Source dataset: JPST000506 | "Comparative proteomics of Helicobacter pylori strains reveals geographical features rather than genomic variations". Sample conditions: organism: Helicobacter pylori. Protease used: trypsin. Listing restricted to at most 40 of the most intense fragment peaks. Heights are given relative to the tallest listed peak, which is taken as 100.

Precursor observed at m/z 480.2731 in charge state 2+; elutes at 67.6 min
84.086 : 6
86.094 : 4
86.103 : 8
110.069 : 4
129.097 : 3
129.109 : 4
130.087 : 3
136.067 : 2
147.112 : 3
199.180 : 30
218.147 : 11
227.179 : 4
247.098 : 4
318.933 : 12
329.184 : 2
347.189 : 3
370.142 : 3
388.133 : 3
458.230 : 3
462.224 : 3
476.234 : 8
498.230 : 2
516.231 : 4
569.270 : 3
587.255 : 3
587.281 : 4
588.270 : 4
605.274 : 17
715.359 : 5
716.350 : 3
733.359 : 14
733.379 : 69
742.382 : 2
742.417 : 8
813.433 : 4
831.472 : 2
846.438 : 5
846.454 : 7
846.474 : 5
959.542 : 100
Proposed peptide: LIKEEEAK
Chance of being right: 99%
Other contenders: none
Elemental formula: C42H74N10O15
Precursor error: -1.9 ppm
Bonds covered: 7 of 7
From protein: UPF0323 lipoprotein HP_0232 (HP_0232, O25018)
Observed mass: 958.532 Da
Fragment assignments: 147.112 = y1+ | 218.147 = y2+ | 347.189 = y3+ | 476.234 = y4+ | 605.274 = y5+ | 733.379 = y6+ | 846.454 = y7+ | 227.179 = b2+ | 813.433 = b7+ | 130.087 = y1-NH3+ | 329.184 = y3-H2O+ | 458.230 = y4-H2O+ | 715.359 = y6-H2O+ | 716.350 = y6-NH3+ | 199.180 = a2+ | 959.542 = precursor+ | 388.133 = int EEE | 516.231 = int KEEE | 86.094 = imm(L/I)